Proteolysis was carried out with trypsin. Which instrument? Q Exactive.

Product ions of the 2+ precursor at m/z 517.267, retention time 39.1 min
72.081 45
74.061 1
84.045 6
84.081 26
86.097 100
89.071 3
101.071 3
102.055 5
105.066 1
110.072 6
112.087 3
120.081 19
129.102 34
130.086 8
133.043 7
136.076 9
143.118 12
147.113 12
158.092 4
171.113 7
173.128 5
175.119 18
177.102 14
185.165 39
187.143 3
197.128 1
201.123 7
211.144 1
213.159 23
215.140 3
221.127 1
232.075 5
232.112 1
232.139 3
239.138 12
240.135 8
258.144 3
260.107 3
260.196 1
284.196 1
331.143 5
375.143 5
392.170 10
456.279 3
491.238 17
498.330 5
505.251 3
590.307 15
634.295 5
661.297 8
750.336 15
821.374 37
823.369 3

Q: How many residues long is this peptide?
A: Its length is 9 residues.

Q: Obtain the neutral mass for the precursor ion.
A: M = (m/z − 1.00728) × 2 = 1032.519 Da.

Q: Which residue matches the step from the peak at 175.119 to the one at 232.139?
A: The distance between the peaks is 57.020, which fits the residue mass of glycine (G), 57.021.

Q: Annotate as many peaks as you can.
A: 175.119 [y1]; 232.139 [y2]; 392.170 [y3]; 491.238 [y4]; 590.307 [y5]; 750.336 [y6]; 821.374 [y7]; 213.159 [b2]; 284.196 [b3]; 158.092 [y1-NH3]; 375.143 [y3-NH3]; 185.165 [a2]; 232.075 [internal-AC[Carbamidomethyl]]; 232.112 [internal-C[Carbamidomethyl]V-CO]; 260.107 [internal-C[Carbamidomethyl]V]; 331.143 [internal-AC[Carbamidomethyl]V]; 72.081 [V immonium]; 86.097 [L/I immonium]; 112.087 [R-NH3 immonium]; 133.043 [C(cam) immonium]

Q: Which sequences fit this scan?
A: {"VLAC[Carbamidomethyl]VVC[Carbamidomethyl]GR": 0.99}

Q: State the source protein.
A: ZFYVE26-like TPR repeats domain-containing protein (C24_LOCUS8816, A0A5S9X165), residues 2435 to 2443 (shared; other genes: 5).

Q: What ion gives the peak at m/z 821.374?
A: Identity of m/z 821.374: y7 - the last 7 residues (ACVVCGR), charge 1+.